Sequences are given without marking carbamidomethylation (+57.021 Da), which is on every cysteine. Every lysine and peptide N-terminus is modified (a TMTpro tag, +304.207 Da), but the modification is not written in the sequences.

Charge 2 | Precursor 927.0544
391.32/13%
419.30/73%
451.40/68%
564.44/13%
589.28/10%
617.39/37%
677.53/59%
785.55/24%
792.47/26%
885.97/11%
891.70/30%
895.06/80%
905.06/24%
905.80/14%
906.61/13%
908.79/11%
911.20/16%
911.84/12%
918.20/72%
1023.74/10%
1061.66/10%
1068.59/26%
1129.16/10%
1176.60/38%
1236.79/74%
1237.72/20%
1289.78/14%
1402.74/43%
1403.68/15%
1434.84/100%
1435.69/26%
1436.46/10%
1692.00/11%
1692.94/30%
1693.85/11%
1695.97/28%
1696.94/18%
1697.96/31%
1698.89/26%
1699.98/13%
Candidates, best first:
1. NPTPAYLDLLK: 0.99
Calculated monoisotopic mass: 1852.0955 Da
Precursor error: -0.7 ppm
Backbone bonds with an ion: 8 of 10
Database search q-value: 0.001
Organism: Homo sapiens
Residues the ladder does not order: P2-T3, P4-A5
Fragment annotation: 391.32 (a1); 419.30 (b1); 451.40 (y1); 564.44 (y2); 589.28 (a3); 617.39 (b3); 677.53 (y3); 785.55 (b5); 792.47 (y4); 905.80 (y5); 918.20 (prec-H2O²⁺); 1061.66 (b7); 1068.59 (y6); 1176.60 (b8); 1236.79 (y8); 1237.72 (y8 iso1); 1289.78 (b9); 1402.74 (b10); 1403.68 (b10 iso1); 1434.84 (y10); 1435.69 (y10 iso1)

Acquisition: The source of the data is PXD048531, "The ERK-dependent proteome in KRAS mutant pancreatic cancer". Organism(s): Homo sapiens. The sample: material: cultured cells; health: pancreatic ductal adenocarcinoma (KRAS mutant); extract: total peptides (global proteome); multiplexed conditions: SCH772984 1 uM vs vehicle (DMSO), 1 h and 24 h; fraction: 15. Peptides were generated by digestion with trypsin. Fragmentation was carried out by CID, with Orbitrap Fusion Lumos as the instrument. Expect fragment mass errors of up to 0.5 m/z.